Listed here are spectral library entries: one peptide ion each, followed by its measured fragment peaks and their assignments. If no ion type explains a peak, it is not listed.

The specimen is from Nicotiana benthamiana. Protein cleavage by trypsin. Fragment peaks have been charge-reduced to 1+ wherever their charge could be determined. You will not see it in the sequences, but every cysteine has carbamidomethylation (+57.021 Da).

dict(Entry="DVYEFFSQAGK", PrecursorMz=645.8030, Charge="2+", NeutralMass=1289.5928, peak_mz=np.array([101.071, 120.081, 129.102, 130.086, 136.075, 147.113, 187.107, 204.134, 215.102, 235.143, 263.138, 265.118, 267.149, 275.171, 287.134, 293.113, 295.143, 363.165, 378.165, 385.217, 386.201, 403.229, 434.203, 440.181, 479.211, 490.261, 507.208, 637.329, 766.383, 784.397, 895.428, 913.439, 1076.503]), I=np.array([2, 8, 5, 2, 100, 5, 95, 12, 37, 2, 2, 29, 3, 13, 2, 40, 2, 3, 13, 2, 4, 8, 4, 8, 3, 31, 7, 42, 2, 90, 10, 55, 63]), annotation=["immonium Q", "immonium F", "y_1-H2O", "y_1-NH3", "immonium Y", "y_1", "a_2", "y_2", "b_2", "int. VY-CO", "int. VY", "int. YE-CO", "int. FF-CO", "y_3", "int. SQA", "int. YE", "int. FF", "int. FSQ", "b_3", "y_4-H2O", "y_4-NH3", "y_4", "int. FSQA", "int. YEF", "a_4", "y_5", "b_4", "y_6", "y_7-H2O", "y_7", "y_8-H2O", "y_8", "y_9"])
Probability correct: 99%